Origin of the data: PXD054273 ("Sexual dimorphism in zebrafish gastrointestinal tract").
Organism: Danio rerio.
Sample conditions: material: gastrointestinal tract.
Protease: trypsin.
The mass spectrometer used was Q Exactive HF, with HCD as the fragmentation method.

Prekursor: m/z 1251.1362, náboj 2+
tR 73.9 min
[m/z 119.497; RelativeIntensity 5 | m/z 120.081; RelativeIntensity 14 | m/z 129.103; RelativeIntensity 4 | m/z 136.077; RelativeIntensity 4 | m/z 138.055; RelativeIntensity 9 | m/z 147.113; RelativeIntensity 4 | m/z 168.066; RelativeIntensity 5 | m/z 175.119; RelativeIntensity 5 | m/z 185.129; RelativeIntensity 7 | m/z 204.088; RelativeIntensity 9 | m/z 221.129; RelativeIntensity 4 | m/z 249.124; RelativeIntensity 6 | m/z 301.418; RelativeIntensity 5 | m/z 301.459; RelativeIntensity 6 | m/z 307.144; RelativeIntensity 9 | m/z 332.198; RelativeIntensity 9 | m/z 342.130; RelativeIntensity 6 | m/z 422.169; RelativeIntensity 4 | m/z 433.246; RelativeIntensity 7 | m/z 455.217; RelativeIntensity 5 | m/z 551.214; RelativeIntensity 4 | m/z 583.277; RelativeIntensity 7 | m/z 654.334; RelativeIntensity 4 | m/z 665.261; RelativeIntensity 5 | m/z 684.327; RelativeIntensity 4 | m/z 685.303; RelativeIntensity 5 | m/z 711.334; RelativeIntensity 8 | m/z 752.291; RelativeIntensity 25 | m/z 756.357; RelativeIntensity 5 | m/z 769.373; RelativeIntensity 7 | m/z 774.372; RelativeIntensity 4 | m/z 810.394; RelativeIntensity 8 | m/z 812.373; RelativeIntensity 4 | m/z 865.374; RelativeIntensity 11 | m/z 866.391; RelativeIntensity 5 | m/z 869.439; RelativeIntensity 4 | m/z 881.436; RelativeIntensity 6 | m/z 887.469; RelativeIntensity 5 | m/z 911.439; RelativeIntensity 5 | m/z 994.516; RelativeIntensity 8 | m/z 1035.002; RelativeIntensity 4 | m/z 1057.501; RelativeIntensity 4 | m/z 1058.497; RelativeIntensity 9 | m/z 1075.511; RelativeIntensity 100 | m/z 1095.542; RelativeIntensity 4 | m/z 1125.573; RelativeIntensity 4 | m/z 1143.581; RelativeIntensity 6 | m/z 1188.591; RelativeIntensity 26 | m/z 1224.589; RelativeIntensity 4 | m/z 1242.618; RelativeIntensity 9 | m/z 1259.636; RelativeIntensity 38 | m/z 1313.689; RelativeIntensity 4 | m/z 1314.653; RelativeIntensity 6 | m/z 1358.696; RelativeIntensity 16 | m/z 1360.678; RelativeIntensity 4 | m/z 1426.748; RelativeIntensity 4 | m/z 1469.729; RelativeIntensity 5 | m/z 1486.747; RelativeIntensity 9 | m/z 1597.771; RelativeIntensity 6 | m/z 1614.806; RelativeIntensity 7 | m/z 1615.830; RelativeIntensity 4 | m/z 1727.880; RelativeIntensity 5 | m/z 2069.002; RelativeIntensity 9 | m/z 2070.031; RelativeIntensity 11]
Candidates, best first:
#1 ALFTPDELQQVALPLLSNEDC(cam)K 0.99
PTMs: carbamidomethylation on C21 | Calculated monoisotopic mass: 2500.2519 Da | Precursor error: +2.4 ppm | Share of listed intensity explained: 76% | Bond coverage: 17 of 21 | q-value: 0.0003 | Protein match: chymotrypsin (ctrb.3, Q561U4) | Residues: 168-189 | Specificity: one end was not made by the enzyme
What each peak is: 120.081: imm. F | 129.103: y1-H2O | 147.113: y1 | 185.129: b2 | 221.129: int(FT-CO) | 249.124: int(FT) | 307.144: y2 | 332.198: b3 | 342.130: int(PDE) | 422.169: y3 | 433.246: b4 | 455.217: int(PDEL) | 551.214: y4 | 583.277: int(PDELQ) | 665.261: y5 | 711.334: int(PDELQQ) | 752.291: y6 | 756.357: b7-H2O | 774.372: b7 | 865.374: y7 | 869.439: b8-H2O | 887.469: b8 | 1035.002: y18^2 | 1057.501: y9-H2O | 1058.497: y9-NH3 | 1075.511: y9 | 1125.573: b10-H2O | 1143.581: b10 | 1188.591: y10 | 1242.618: b11 | 1259.636: y11 | 1313.689: b12 | 1358.696: y12 | 1426.748: b13 | 1469.729: y13-NH3 | 1486.747: y13 | 1597.771: y14-NH3 | 1614.806: y14 | 1727.880: y15 | 2069.002: y18